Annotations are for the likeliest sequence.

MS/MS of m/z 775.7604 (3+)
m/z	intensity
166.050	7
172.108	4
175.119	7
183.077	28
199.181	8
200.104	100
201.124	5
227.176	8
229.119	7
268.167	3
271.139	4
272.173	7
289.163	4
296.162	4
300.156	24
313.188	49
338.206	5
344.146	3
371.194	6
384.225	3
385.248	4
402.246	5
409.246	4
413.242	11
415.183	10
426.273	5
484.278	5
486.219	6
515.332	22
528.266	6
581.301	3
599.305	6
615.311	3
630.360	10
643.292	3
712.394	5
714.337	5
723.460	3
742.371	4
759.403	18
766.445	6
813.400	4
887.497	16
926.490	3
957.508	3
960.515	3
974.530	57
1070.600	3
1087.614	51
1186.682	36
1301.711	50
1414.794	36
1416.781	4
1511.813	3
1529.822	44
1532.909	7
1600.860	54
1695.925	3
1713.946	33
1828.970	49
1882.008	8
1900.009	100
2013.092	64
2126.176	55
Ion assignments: 200.104: b2 | 1900.009: y17 | 2013.092: y18 | 974.530: y8 | 2126.176: y19 | 1600.860: y14 | 1087.614: y9 | 1301.711: y11 | 1828.970: y16 | 313.188: b3 | 1529.822: y13 | 1186.682: y10 | 1414.794: y12 | 1713.946: y15 | 183.077: b2-NH3 | 300.156: internal LAD | 515.332: y4 | 759.403: y6 | 887.497: y7 | 413.242: internal LLAD | 415.183: internal DLAD | 630.360: y5 | 1882.008: y17-H2O | 227.176: internal LL | 199.181: internal LL-CO | 175.119: y1 | 229.119: internal DL | 371.194: internal ADLA | 426.273: b4 | 201.124: internal LS | 402.246: y3 | 742.371: y6-NH3 | 409.246: b4-NH3 | 289.163: y2 | 172.108: a2 | 296.162: b3-NH3 | 344.146: internal DLD | 1511.813: y13-H2O | 1695.925: b16 | 957.508: y8-NH3
Call: AQLLADLADLDVLSKEDLLNR, almost certain, 99%
Bonds covered: 19 of 20
Neutral mass: 2324.259 Da
Order not fixed by the main ion series: A1-Q2

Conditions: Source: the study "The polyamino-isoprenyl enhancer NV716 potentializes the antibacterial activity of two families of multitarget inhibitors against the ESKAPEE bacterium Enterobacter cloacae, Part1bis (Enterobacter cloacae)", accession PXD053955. Species sampled: Enterobacter cloacae. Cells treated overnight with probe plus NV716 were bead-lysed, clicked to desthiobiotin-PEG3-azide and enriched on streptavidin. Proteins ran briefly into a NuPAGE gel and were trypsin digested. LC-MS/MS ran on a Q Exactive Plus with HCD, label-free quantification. Sample conditions: strain: ATCC 23355; material: cell lysate; extract: streptavidin enrichment of click-labelled proteins. Proteolysis: trypsin. Recorded on Q Exactive Plus. Where isotope peaks gave a fragment's charge, it was converted to its singly charged m/z.